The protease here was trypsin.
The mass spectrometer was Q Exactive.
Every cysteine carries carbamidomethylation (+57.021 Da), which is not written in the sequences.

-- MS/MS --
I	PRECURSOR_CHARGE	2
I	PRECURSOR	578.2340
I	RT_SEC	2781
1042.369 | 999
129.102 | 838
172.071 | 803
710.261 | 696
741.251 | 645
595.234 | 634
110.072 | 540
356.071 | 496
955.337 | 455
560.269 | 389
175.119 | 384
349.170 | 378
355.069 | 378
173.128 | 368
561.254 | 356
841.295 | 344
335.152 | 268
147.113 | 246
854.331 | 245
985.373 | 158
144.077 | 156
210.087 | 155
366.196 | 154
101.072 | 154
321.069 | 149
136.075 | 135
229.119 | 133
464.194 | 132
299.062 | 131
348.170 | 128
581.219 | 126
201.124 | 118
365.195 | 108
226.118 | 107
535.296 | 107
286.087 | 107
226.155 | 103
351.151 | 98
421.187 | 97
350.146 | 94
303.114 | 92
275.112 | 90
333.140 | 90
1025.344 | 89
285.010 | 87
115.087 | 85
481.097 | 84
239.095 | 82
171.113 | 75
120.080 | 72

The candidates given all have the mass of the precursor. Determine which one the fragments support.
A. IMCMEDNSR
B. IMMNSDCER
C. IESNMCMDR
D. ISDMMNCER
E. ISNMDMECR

E: ISNMDMECR.

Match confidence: 99%
Ions assigned: a(2) (173.13), y(1) (175.12), b(2) (201.12), y(2) (335.15), y(3) (464.19), y(4) (595.23), y(5) (710.26), y(6) (841.30), y(7) (955.34), y(8)-NH3 (1025.34), y(8) (1042.37)